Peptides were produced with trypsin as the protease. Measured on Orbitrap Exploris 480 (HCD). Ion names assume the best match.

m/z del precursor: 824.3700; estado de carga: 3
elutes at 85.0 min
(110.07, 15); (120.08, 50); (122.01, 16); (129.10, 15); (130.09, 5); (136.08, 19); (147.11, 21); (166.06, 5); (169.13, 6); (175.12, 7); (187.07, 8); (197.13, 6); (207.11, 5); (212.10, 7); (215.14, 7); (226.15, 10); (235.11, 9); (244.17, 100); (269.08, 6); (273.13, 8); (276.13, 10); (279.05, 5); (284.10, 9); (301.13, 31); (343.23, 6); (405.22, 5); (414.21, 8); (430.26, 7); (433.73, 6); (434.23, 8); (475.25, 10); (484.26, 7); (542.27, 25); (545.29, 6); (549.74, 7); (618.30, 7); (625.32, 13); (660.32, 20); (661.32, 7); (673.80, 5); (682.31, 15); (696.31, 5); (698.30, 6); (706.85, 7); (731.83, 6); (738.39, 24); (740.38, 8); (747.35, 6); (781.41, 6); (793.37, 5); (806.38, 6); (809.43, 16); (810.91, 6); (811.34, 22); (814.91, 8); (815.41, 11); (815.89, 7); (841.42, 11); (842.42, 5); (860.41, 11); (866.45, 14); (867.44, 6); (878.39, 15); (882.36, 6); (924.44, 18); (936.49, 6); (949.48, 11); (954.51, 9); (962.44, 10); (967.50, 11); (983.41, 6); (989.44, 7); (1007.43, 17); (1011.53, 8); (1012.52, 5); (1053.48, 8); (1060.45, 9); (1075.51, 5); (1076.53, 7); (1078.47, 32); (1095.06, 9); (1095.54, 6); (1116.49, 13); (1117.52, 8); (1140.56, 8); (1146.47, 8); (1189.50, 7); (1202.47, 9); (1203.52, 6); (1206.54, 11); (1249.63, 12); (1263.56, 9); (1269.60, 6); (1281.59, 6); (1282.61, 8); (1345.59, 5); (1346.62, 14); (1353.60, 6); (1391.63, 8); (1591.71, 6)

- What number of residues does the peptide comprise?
  It has 21 residues.

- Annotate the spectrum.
  147.11 y1 +K, 434.23 y4 +TGE, 682.31 y6 +TM(+15.99), 811.34 y7 +E, 924.44 y8 +L, 1053.48 y9 +E, 1202.47 y10 +C(+45.99), 740.38 b6, 841.42 b7 +T, 954.51 b8 +L, 1011.53 b9 +G, 1140.56 b10 +E, 1269.60 b11 +E, 129.10 y1-18, 130.09 y1-17, 936.49 b8-18, 110.07 immonium H, 120.08 immonium F

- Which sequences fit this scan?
  VIHNEFTLGEEC(+45.99)ELETM(+15.99)TGEK
Match probability: 99%

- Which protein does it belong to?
  Fatty acid-binding protein, liver (Fabp1, P02692), residues 58 to 78.

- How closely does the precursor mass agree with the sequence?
  +7.3 ppm, based on a calculated m/z of 824.3640.